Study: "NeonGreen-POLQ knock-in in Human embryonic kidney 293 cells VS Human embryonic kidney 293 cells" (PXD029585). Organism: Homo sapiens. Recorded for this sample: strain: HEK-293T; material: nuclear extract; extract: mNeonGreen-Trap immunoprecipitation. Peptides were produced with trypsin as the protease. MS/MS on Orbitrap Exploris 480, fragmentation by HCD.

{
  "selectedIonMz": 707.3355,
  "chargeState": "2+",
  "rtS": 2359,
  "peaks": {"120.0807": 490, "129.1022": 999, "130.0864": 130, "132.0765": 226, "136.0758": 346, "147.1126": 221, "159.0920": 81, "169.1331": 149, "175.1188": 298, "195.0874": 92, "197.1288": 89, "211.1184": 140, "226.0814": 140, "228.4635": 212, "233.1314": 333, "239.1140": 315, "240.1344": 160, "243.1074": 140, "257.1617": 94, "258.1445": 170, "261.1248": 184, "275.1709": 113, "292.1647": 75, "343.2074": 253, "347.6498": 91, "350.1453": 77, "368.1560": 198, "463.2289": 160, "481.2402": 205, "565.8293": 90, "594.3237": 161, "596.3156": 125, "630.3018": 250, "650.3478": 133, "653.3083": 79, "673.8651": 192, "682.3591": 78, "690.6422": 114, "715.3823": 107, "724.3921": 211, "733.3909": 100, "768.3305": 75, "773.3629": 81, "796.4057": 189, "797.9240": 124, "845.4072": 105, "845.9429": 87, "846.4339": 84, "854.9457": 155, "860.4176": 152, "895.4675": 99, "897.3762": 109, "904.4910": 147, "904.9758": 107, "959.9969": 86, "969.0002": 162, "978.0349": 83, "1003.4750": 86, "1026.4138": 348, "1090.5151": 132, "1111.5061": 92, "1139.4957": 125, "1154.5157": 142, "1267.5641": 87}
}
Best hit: FRSFDDEEIQK (0.99)
Molecular formula: C62H92N16O22
Calculated monoisotopic mass: 1412.6572 Da
Error: -0.5 ppm
Explained intensity: 29%
Bond coverage: 6 of 10
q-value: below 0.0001
Protein: A-kinase anchor protein 8 (AKAP8, O43823)
Stretches of unproven order: F1-D5
Peak identities:
y1	147.1126
y2	275.1709
b5	653.3083
b6	768.3305
b7	897.3762
b8	1026.4138
b9	1139.4957
b10	1267.5641
y1-H2O	129.1022
y1-NH3	130.0864
y2-H2O	257.1617
y2-NH3	258.1445
a9	1111.5061
imm F	120.0807